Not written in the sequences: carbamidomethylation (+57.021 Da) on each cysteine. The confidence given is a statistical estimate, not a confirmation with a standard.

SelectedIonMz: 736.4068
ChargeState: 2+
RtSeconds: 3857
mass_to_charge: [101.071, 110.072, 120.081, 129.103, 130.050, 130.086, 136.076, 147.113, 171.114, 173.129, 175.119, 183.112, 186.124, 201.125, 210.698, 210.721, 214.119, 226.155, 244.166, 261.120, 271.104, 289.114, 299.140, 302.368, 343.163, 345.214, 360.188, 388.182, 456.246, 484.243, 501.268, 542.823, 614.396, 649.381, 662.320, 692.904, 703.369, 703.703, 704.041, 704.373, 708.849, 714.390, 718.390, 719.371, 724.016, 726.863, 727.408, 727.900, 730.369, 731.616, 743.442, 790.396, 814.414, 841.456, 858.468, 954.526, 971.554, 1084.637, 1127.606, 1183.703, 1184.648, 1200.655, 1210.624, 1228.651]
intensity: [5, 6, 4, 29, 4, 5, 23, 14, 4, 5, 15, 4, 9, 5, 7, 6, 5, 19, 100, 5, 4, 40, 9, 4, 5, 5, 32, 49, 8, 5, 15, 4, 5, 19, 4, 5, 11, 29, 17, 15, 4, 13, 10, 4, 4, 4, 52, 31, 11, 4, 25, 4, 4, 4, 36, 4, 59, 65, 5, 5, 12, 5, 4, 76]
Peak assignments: 147.113 -> y1 +K | 244.166 -> y2 +P | 345.214 -> y3 +T | 614.396 -> y5 +RL | 743.442 -> y6 +E | 858.468 -> y7 +D | 971.554 -> y8 +L | 1084.637 -> y9 +L | 542.823 -> y9(2+) | 1183.703 -> y10 +V | 649.381 -> y11(2+) +N | 289.114 -> b3 +SSN | 388.182 -> b4 +V | 501.268 -> b5 +L | 1127.606 -> b10 | 1228.651 -> b11 +T | 129.103 -> y1-H2O | 130.086 -> y1-NH3 | 226.155 -> y2-H2O | 954.526 -> y8-NH3 | 271.104 -> b3-H2O | 484.243 -> b5-NH3 | 261.120 -> a3 | 360.188 -> a4 | 1200.655 -> a11 | 727.408 -> parent-H2O(2+) | 727.900 -> parent-NH3(2+) | 186.124 -> NV-CO internal | 214.119 -> NV internal
First choice: SSNVLLDERLTPK
Estimated confidence: 0.99
Not ruled out: none
Theoretical neutral mass: 1470.8042 Da | Precursor error: -3.5 ppm | Backbone bonds with an ion: 10 of 12 | Protein match: Interleukin-1 receptor-associated kinase 1 (IRAK1, P51617) | Position in protein: 343-355

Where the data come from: organism=Homo sapiens. The sample: material: cultured breast cancer cells; fraction: 01. Peptides were generated by digestion with trypsin. The data were collected using HCD fragmentation.